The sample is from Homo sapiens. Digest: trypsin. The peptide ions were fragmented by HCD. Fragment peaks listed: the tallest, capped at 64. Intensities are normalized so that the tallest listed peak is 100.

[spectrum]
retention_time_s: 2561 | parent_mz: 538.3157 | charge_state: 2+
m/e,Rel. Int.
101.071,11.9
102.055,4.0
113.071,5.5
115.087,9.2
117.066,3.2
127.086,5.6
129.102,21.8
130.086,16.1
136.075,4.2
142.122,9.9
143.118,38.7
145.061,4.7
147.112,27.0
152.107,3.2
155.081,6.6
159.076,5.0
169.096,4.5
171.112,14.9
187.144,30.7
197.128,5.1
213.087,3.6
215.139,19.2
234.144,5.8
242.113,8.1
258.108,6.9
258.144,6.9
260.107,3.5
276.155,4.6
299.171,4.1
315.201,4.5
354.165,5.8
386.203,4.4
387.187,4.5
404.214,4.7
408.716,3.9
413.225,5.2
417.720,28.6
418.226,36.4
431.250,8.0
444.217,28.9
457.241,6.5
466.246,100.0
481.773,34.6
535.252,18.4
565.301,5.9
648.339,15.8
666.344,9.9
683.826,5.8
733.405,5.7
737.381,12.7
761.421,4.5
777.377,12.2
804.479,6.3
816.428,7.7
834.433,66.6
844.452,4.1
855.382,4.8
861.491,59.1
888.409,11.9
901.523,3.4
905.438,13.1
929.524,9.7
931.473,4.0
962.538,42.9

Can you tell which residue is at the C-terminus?
It is lysine (K).

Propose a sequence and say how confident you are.
* ITGGYRLPAK	99%

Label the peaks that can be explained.
147.112 [y1]; 315.201 [y3]; 804.479 [y7]; 861.491 [y8]; 431.250 [y8^2+]; 962.538 [y9]; 481.773 [y9^2+]; 215.139 [b2]; 648.339 [b6]; 761.421 [b7]; 929.524 [b9]; 129.102 [y1-H2O]; 130.086 [y1-NH3]; 197.128 [b2-H2O]; 187.144 [a2]; 901.523 [a9]; 136.075 [immonium Y]
Apparently also in the isolation window: AVQEIMQEK (2+, m/z 538.27): 171.112 [b2]; 276.155 [y2]; 299.171 [b3]; 404.214 [y3]; 535.252 [y4]; 777.377 [y6]; 905.438 [y7]